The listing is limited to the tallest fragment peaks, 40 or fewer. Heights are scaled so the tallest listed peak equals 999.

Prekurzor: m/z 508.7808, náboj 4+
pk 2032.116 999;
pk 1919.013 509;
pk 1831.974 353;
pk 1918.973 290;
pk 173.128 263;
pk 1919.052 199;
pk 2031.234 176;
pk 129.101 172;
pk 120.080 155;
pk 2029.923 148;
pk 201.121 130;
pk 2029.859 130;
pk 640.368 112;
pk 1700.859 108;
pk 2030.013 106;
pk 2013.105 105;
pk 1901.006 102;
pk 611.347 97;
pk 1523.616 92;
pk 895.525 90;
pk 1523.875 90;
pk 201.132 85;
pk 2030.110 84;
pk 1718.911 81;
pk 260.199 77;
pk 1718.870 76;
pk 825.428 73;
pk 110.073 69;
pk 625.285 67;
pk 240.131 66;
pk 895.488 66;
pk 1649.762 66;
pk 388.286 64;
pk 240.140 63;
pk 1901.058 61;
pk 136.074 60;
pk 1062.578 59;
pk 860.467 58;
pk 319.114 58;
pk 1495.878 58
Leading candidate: ISISDHTALAQFCKEKKI
Confidence: 90%
Next best: none
Mods: none | Elemental formula: C90H150N24O27S | Monoisotopic mass: 2031.0823 Da | Error: +5.8 ppm | Intensity explained: 33% | Bonds covered: 6 of 17 | From protein: Trifunctional purine biosynthetic protein adenosine-3 (GART, P22102) | Protein positions: 50-67 | Taxon: Homo sapiens
Assignments: 110.073 [imm. H], 120.080 [imm. F], 173.128 [a2], 201.121 [b2], 260.199 [y2], 388.286 [y3], 1700.859 [y15-H2O], 1718.870 [y15], 1831.974 [y16], 1901.006 [b17], 1919.013 [y17]

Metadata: The analysed material came from Homo sapiens. Experimental condition: run type: fraction series; strain: IHW09090; material: HLA-homozygous B lymphoblastoid cells; medium: RPMI with 15% fetal bovine serum and sodium pyruvate; extract: HLA-DQ-bound peptides (SPVL3 antibody affinity eluate); fraction: RP-HPLC fraction 22. The peptides went into the measurement without being digested by a protease. Mass spectrometer used: TripleTOF 5600.